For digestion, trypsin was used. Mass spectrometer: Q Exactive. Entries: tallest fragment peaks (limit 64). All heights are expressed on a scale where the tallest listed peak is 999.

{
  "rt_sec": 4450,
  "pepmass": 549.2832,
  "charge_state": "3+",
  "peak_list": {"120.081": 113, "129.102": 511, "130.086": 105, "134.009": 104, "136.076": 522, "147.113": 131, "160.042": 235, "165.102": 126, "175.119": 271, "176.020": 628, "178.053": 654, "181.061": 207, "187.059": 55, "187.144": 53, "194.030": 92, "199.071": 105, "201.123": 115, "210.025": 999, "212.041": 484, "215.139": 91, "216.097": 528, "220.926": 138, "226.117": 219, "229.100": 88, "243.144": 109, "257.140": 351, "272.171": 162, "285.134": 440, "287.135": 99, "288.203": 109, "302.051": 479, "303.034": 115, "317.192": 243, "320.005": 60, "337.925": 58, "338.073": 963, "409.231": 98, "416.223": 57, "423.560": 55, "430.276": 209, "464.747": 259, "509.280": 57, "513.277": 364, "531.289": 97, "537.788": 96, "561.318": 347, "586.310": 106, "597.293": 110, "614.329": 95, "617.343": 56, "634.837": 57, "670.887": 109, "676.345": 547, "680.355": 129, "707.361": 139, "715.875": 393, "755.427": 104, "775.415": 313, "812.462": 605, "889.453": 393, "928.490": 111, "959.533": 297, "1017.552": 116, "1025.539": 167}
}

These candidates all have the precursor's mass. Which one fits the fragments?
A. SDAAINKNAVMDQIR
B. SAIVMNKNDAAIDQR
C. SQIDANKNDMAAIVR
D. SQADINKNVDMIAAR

Best fit: D
Matched b and y ion counts: 4 for A, 2 for B, 7 for C and 13 for D.

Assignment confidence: 0.99
Interpreted peaks:
| m/z | ion |
|---|---|
| 175.119 | y1 |
| 317.192 | y3 |
| 430.276 | y4 |
| 561.318 | y5 |
| 676.345 | y6 |
| 775.415 | y7 |
| 889.453 | y8 |
| 1017.552 | y9 |
| 509.280 | y9^2+ |
| 680.355 | y12^2+ |
| 715.875 | y13^2+ |
| 216.097 | b2 |
| 287.135 | b3 |
| 614.329 | y11-NH3^2+ |
| 707.361 | y13-NH3^2+ |
| 199.071 | b2-NH3 |